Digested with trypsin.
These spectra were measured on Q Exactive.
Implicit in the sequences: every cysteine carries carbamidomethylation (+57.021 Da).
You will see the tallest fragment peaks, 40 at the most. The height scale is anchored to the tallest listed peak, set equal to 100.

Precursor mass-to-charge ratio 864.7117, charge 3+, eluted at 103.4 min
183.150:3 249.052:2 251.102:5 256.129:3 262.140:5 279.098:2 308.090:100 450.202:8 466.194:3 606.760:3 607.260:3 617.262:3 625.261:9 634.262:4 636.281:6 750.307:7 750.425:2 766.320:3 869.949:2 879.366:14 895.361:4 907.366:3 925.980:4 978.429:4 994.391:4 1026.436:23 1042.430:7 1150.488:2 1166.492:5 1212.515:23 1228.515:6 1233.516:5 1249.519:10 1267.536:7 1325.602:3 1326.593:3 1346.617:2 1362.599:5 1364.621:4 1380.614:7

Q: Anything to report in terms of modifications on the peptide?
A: Yes, oxidation on M3.

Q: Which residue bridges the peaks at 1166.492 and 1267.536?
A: The match is threonine (T): gap 101.044, residue mass 101.048.

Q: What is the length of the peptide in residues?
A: Residues: 22.

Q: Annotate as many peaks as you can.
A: a2 at 251.102, y2 at 262.140, b2 at 279.098, y4 at 450.202, y9++ at 606.760, y9++ iso1 at 607.260, b12-H2O++ at 625.261, b12++ at 634.262, y5 at 636.281, y7 at 879.366, b8 at 907.366, b9 at 994.391, y8 at 1026.436, b11 at 1166.492, y9 at 1212.515, b12-H2O at 1249.519, b12 at 1267.536, y10 at 1325.602, b13-H2O at 1362.599, b13 at 1380.614

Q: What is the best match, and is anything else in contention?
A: DYM(+15.99)SGHSLSTATLWFENWGMDK [high, 98%]

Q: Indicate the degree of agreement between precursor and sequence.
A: From the calculated m/z, 864.7105, an error of +1.4 ppm follows.

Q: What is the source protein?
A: Hemelipoglycoprotein, putative (IscW_ISCW021709, B7Q406, Ixodes scapularis), residues 698 to 719.

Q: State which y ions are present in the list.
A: y2, y4, y5, y7, y8, y9 and y10.